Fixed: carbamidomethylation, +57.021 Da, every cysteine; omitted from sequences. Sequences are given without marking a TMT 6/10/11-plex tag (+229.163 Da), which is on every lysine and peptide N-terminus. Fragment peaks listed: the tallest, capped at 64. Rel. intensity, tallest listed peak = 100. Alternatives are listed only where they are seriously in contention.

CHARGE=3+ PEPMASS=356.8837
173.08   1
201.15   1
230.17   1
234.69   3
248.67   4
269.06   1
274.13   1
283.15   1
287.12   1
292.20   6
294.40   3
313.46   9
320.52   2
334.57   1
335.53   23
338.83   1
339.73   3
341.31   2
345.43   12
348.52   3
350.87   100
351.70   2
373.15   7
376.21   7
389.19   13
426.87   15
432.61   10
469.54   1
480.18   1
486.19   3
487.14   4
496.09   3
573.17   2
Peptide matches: {"EHSLVVR": "95%"}
Modifications: only the fixed ones
Monoisotopic mass: 1067.6290 Da
Error: +0.2 ppm
Intensity explained: 58%
Backbone bonds with an ion: 3 of 6
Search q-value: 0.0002
Protein match: Netrin receptor UNC5A (Unc5a, Q8K1S4)
Location: 203-209
Organism: Mus musculus
Precursor neutral mass: 1067.629 Da
Residues whose order the peaks leave open: E1-H2, V5-R7
Ions assigned: y3+ 373.15, y4+ 486.19, y5+ 573.17, b2+ 496.09, b2++ 248.67, b3++ 292.20, b4++ 348.52, b4-H2O++ 339.73, b5-H2O++ 389.19, precursor-H2O+++ 350.87

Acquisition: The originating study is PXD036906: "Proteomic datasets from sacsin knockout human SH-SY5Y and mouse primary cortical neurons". The sample is from Mus musculus. Proteins were cut into peptides with trypsin. Fragmentation technique: CID. MS2 resolution: low (0.5 m/z tolerance).